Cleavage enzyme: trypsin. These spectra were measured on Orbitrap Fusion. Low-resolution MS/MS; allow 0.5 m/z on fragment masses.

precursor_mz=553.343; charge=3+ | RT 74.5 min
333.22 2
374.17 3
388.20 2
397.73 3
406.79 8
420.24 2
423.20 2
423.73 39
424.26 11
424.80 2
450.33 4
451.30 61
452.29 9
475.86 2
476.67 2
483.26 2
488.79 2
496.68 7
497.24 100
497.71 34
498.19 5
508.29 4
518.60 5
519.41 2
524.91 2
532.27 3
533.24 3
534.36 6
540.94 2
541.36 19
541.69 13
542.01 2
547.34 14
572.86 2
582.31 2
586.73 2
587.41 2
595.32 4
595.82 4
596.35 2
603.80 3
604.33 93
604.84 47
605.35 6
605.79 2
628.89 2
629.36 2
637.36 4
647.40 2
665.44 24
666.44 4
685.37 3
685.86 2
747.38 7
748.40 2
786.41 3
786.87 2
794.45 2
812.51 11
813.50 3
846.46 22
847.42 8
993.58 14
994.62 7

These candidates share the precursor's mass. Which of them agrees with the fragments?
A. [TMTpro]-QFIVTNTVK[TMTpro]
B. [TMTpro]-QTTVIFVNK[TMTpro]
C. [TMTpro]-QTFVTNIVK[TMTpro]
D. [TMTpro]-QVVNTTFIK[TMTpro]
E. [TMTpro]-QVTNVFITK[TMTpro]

E fits best. b and y ion matches: 2 for A, 5 for B, 2 for C, 5 for D and 9 for E.

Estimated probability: 98%
Ions assigned:
333.22: y3++
374.17: b4++
406.79: y4++
423.73: b5++
451.30: y1+
452.29: y1+ isotope
497.24: b6++
532.27: b2+
534.36: y2-H2O+
547.34: prec-H2O+++
604.33: b8++
665.44: y3+
666.44: y3+ isotope
747.38: b4+
748.40: b4+ isotope
812.51: y4+
813.50: y4+ isotope
846.46: b5+
847.42: b5+ isotope
993.58: b6+
994.62: b6+ isotope